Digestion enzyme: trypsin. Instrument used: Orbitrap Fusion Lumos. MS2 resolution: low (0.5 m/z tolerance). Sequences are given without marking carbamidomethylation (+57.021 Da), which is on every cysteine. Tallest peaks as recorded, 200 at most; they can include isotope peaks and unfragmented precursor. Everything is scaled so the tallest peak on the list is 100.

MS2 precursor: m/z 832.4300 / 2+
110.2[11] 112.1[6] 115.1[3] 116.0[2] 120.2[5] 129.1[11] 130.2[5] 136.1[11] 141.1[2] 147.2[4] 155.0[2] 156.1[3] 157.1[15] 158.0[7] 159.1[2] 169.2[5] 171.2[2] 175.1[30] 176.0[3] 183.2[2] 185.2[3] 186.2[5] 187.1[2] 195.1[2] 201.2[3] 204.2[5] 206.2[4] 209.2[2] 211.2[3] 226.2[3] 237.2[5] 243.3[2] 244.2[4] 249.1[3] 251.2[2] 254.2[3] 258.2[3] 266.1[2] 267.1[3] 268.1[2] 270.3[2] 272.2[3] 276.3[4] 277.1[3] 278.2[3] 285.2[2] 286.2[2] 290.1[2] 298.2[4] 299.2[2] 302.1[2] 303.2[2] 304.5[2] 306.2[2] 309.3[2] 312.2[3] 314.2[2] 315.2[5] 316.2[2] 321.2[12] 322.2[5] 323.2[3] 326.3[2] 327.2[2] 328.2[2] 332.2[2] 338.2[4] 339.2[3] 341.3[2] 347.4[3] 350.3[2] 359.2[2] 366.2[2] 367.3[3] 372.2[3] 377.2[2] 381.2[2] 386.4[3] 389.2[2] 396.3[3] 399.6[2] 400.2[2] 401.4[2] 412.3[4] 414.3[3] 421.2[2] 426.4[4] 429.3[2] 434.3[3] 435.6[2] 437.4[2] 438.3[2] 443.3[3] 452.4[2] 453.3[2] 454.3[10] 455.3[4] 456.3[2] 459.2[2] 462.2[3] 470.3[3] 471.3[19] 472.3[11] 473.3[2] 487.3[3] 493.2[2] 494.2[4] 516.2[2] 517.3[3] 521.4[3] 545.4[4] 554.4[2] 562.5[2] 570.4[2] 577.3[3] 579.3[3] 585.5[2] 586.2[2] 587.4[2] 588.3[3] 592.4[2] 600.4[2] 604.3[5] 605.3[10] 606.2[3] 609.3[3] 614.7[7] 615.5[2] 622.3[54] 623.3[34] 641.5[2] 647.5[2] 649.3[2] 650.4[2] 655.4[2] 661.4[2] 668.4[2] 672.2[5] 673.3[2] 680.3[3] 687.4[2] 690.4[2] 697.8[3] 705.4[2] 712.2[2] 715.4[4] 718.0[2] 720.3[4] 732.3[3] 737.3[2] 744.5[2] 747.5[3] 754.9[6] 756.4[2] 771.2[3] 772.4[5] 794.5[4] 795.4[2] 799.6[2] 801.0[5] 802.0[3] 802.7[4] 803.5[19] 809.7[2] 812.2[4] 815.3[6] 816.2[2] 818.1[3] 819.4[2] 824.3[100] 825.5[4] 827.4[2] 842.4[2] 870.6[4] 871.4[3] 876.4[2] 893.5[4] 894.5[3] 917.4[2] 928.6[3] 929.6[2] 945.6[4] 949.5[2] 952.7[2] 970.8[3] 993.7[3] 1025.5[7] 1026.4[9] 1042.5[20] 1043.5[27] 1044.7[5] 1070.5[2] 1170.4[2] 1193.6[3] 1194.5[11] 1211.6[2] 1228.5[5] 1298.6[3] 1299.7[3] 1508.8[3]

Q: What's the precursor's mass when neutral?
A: M = (m/z − 1.00728) × 2 = 1662.845 Da.

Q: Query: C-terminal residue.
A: R, arginine.

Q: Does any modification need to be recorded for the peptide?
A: Yes, it is modified: dioxidation on W5.

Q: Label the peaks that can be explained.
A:
* 129.1 = a_1
* 136.1 = immonium Y
* 157.1 = y_1-H2O
* 175.1 = y_1
* 226.2 = a_2
* 237.2 = b_2-NH3
* 254.2 = b_2
* 321.2 = y_2-NH3
* 338.2 = y_2
* 350.3 = b_3-NH3
* 367.3 = b_3
* 454.3 = b_4
* 494.2 = y_4
* 605.3 = y_5-NH3
* 606.2 = y_5-NH3+i
* 622.3 = y_5
* 655.4 = b_5-NH3
* 824.3 = parent-NH3(2+)
* 870.6 = b_7
* 871.4 = b_7+i
* 893.5 = y_8
* 1025.5 = b_9-NH3
* 1042.5 = b_9

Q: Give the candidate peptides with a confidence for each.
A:
1. RPLSW(+31.99)VVGDQGVYR | probable, 90%

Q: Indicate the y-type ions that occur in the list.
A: y1, y2, y4, y5 and y8.

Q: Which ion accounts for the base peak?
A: The ion observed at m/z 824.3 is parent-NH3(2+). It represents the whole peptide after loss of ammonia.

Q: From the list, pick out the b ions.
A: b2, b3, b4, b7 and b9.

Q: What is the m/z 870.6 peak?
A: m/z 870.6, ion b_7, the first 7 residues (RPLSWVV), charge 1+.